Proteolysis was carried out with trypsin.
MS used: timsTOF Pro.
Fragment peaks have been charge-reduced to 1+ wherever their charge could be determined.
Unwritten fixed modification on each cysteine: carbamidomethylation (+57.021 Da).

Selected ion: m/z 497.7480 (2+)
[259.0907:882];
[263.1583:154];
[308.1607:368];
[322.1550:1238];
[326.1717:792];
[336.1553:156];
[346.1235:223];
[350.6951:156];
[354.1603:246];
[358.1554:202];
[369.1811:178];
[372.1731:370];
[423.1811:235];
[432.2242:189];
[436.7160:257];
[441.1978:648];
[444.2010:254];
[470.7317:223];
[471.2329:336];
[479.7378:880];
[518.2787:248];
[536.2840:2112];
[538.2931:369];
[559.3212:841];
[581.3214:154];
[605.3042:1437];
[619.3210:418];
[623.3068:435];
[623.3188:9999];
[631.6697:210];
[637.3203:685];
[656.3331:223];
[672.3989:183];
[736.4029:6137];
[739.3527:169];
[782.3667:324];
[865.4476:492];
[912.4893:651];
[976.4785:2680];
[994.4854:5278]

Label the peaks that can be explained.
y4+ (623.3188), y5+ (736.4029), parent+ (994.4854), y3+ (536.2840), y4-H2O+ (605.3042), y2+ (322.1550), b2+ (259.0907), y4-CH4SO+ (559.3212), b4-H2O+ (441.1978), y6+ (865.4476), b3+ (372.1731), y3-H2O+ (518.2787), b3-H2O+ (354.1603)

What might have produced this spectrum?
EEISK[hydroxyisobutyryl]M[Oxidation]R [good]